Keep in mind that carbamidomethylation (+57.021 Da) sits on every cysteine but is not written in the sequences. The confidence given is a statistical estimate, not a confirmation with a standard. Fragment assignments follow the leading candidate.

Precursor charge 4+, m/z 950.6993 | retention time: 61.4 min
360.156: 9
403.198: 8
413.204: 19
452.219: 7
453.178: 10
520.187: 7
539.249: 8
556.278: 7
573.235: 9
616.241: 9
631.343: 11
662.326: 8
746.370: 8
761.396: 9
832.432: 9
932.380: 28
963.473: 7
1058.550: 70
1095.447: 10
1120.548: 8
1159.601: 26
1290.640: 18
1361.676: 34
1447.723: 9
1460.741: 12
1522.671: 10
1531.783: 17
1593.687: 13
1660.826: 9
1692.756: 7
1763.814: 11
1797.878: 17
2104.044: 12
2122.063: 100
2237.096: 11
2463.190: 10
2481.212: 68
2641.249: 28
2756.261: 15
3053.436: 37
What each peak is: 631.343 [y5] | 746.370 [y6] | 1058.550 [y9] | 1159.601 [y10] | 1290.640 [y11] | 1361.676 [y12] | 1460.741 [y13] | 1531.783 [y14] | 1660.826 [y15] | 1797.878 [y16] | 2122.063 [y19] | 2237.096 [y20] | 2481.212 [y22] | 2641.249 [y23] | 2756.261 [y24] | 3053.436 [y27] | 2104.044 [y19-H2O] | 2463.190 [y22-H2O] | 403.198 [b4-H2O] | 360.156 [int(PFD)] | 413.204 [int(PSLD)] | 520.187 [int(DCPF)] | 573.235 [int(PSLDC)] | 662.326 [int(PNLHEA)]
Proposed sequence: YGLSYYPSLDCPFDPNLHEAVAMTPSKDVQEQK - 99%
Precursor error: +3.6 ppm
Source protein: Protein GrpE (grpE, A0A0B7GTD2)
Protein positions: 142-174
Neutral mass: 3798.768 Da
Residues whose order the peaks leave open: Y1-Y6, P7-L9, P12-F13, P15-L17, P25-K27, V29-K33

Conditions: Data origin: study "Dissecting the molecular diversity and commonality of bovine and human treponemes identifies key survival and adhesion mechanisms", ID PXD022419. The sample: organism: Treponema phagedenis; material: cell pellet. The digestion used trypsin. Instrument of acquisition: Q Exactive.